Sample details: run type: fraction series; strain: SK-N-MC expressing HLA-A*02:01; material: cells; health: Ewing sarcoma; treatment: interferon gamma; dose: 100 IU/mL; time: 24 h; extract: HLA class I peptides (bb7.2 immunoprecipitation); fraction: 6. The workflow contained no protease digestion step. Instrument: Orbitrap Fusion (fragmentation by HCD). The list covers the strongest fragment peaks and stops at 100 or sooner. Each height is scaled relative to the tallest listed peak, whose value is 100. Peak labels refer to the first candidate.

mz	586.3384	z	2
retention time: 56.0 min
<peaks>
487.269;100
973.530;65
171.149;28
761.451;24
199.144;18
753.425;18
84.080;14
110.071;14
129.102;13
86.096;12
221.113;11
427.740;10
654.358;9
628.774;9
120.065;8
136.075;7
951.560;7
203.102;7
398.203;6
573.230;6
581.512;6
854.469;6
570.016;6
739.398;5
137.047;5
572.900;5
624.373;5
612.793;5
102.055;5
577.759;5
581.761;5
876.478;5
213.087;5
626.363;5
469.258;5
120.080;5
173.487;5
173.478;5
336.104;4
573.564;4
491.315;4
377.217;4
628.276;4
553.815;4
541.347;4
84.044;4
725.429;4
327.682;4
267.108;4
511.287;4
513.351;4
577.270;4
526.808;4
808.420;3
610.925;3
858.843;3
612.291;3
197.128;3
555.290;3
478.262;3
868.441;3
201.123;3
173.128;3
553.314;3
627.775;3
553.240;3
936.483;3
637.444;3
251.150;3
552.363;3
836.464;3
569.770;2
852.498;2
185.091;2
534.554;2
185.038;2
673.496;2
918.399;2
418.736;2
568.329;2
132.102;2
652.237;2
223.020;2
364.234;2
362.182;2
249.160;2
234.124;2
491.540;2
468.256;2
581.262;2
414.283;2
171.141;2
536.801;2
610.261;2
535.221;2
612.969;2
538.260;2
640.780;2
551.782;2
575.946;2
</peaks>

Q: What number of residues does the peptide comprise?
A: Its length is 11 residues.

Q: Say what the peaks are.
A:
mz,ion
120.065,y1
221.113,y2
761.451,y7
876.478,y8
973.530,y9
487.269,y9++
536.801,y10++
199.144,b2
753.425,b7
377.217,b7++
852.498,b8
951.560,b9
526.808,b10++
102.055,y1-H2O
203.102,y2-H2O
478.262,y9-H2O++
171.149,a2
725.429,a7
173.128,int VT-CO
185.091,int PD-CO
197.128,int VP
201.123,int VT
213.087,int PD
468.256,int PDVR
555.290,int PDVRS
654.358,int PDVRSV

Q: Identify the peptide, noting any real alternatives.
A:
#1 VVPDVRSVVTT (prob. 0.99)

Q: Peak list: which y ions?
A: y1, y2, y7, y8, y9 and y10.